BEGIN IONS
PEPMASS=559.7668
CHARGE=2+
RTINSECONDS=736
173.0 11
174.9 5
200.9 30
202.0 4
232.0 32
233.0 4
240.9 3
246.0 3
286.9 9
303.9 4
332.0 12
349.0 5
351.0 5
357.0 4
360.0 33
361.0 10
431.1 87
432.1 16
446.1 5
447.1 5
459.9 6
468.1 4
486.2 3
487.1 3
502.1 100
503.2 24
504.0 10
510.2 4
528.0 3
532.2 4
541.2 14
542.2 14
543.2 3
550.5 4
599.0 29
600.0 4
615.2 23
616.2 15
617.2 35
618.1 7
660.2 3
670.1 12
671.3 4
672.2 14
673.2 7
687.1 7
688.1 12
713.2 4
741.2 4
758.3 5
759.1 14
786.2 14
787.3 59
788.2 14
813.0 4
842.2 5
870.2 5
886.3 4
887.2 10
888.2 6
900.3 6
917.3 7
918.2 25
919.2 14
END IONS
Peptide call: M[Oxidation]PGEEGAGKAR
Estimated confidence: fairly confident
Modified residues: oxidation on M1 | Monoisotopic mass: 1117.5186 Da | Explained intensity: 39% | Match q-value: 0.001 | Protein's organism: Mus musculus | Order not fixed by the main ion series: P2-G6, A7-K9
Assigned peaks: 174.9 (y1), 246.0 (y2), 431.1 (y4 or b4), 486.2 (y10^2), 502.1 (y5), 503.2 (y5 isotope), 542.2 (y6-NH3 or b5-H2O), 599.0 (b6-H2O), 600.0 (b6-H2O isotope), 617.2 (b6), 618.1 (b6 isotope), 670.1 (b7-H2O or y7-H2O), 688.1 (b7 or y7)

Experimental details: Derived from Mus musculus. Enzyme used for proteolysis: trypsin. Instrument of acquisition: LTQ Orbitrap Velos. Expect fragment mass errors of up to 0.5 m/z.